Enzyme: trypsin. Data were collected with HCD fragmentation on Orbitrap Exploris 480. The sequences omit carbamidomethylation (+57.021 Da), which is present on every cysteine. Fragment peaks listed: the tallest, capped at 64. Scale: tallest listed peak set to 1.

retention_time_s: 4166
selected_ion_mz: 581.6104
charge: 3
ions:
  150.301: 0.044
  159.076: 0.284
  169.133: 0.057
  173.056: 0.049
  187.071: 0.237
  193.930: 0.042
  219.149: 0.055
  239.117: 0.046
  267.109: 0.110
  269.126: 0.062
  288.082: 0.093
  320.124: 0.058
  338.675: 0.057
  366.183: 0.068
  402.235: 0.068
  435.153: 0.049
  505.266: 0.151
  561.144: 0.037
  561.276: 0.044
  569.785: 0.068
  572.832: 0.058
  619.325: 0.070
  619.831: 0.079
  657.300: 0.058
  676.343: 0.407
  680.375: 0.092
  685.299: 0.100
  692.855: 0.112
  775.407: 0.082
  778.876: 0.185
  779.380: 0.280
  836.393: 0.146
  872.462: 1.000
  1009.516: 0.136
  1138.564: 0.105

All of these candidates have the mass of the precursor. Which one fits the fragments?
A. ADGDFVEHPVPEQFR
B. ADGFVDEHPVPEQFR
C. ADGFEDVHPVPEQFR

Answer: A (ADGDFVEHPVPEQFR). Count of matched b and y ions: 13 for A, 11 for B and 9 for C.

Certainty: 99%
Identified fragments: 159.076 is a2 | 173.056 is int(DG) | 187.071 is b2 | 267.109 is int(EH) | 288.082 is int(DGD) | 320.124 is int(GDF) | 338.675 is y5++ | 435.153 is int(DGDF) | 505.266 is y8++ | 561.276 is y4-H2O | 569.785 is y9++ | 619.325 is y10++ | 619.831 is y10++ 13C | 676.343 is y5 | 692.855 is y11++ | 775.407 is y6 | 778.876 is y13++ | 779.380 is y13++ 13C | 836.393 is y14++ | 872.462 is y7 | 1009.516 is y8 | 1138.564 is y9